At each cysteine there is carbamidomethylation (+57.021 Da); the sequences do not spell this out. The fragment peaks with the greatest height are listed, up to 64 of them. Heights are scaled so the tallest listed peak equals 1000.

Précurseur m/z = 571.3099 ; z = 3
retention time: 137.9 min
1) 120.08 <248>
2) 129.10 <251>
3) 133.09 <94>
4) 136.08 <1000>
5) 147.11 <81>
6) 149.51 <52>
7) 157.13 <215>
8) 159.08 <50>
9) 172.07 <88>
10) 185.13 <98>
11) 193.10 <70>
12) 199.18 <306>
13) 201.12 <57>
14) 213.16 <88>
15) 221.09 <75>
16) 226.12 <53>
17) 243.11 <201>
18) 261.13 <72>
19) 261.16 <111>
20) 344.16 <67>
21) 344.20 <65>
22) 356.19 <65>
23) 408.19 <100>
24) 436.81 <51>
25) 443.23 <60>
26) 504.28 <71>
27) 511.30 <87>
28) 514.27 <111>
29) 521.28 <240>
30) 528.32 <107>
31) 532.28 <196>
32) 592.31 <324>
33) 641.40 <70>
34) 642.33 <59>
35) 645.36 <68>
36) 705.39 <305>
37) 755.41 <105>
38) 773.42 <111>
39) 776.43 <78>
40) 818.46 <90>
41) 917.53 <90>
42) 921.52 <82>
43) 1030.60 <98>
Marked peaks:
| m/z | ion |
|---|---|
| 129.10 | y1-H2O |
| 136.08 | immonium Y |
| 147.11 | y1 |
| 157.13 | internal-AI-CO |
| 185.13 | internal-AI |
| 193.10 | internal-GY-CO |
| 201.12 | internal-TV |
| 221.09 | internal-GY |
| 243.11 | b2-H2O |
| 261.13 | b2 |
| 261.16 | y2 |
| 344.16 | b3-H2O |
| 344.20 | y3-CH4SO |
| 408.19 | y3 |
| 443.23 | b4-H2O |
| 504.28 | a5 |
| 514.27 | b5-H2O |
| 521.28 | y4 |
| 528.32 | y5-CH4SO |
| 532.28 | b5 |
| 592.31 | y5 |
| 641.40 | y6-CH4SO |
| 645.36 | b6 |
| 705.39 | y6 |
| 755.41 | b8-H2O |
| 773.42 | b8 |
| 776.43 | y7 |
Candidate: PYTVAIAGYALALM(+15.99)NK
ID confidence: high
PTMs: oxidation on M14 | Elemental formula: C79H126N18O22S | Explained intensity: 73%

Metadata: Cleaved with trypsin. MS/MS acquired on Q Exactive Plus.